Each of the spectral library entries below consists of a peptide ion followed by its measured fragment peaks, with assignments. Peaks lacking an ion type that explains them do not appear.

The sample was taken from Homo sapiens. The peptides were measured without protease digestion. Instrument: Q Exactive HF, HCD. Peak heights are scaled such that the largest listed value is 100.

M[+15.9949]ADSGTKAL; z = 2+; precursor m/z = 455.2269
74.0613,56 <imm(T)>;
84.0821,90 <imm(K-NH3)>;
86.0977,53 <imm(L/I)>;
132.1031,42 <y1>;
155.0829,14 <b2-CH4SO>;
191.0865,100 <a2>;
203.1408,37 <y2>;
219.0815,45 <b2>;
270.1105,12 <b3-CH4SO>;
331.2359,17 <y3>;
334.1092,13 <b3>;
423.2250,46 <prec-CH4SO 2+>;
432.2854,7 <y4>;
489.3065,12 <y5>;
515.2135,11 <b6-CH4SO>;
576.3395,17 <y6>;
691.3671,19 <y7>
ID confidence: confident, 99%